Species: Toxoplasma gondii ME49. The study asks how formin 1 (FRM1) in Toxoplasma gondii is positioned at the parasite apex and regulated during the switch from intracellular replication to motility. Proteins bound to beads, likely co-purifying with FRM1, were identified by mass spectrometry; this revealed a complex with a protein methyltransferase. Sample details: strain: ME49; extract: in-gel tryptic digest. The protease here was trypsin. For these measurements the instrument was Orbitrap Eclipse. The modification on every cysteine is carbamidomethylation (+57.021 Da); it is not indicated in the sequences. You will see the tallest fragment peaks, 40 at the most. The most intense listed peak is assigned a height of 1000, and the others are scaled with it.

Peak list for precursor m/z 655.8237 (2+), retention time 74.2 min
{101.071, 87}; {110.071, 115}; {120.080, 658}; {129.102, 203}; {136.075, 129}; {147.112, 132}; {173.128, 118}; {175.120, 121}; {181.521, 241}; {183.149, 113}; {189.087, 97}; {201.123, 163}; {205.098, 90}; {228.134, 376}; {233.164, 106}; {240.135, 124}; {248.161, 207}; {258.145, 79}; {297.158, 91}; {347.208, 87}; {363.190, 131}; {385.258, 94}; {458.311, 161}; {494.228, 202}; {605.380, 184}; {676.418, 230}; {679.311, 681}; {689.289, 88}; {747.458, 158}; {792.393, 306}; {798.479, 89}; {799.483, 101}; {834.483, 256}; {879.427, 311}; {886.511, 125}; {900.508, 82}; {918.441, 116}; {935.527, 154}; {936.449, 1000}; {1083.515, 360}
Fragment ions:
147.112: y1 +K
248.161: y2 +T
363.190: y3 +D
494.228: y4 +M
679.311: y6 +GQ
792.393: y7 +L
879.427: y8 +S
936.449: y9 +G
1083.515: y10 +F
228.134: b3 +GGL
129.102: y1-H2O
918.441: y9-H2O
173.128: internal-SL-CO
201.123: internal-SL
205.098: internal-FG
240.135: internal-GSL-H2O
258.145: internal-GSL
101.071: imm. Q
120.080: imm. F
Top candidate: GGLFGSLGQMDTK
ID confidence: confident, 99%
Modifications: none | Explained intensity: 65% | Source protein: Uncharacterized protein (TGME49_203780, S8GE26) | Residues: 541-553 | Organism: Toxoplasma gondii | Precursor neutral mass: 1309.633 Da | Stretches of unproven order: G1-L3, G8-Q9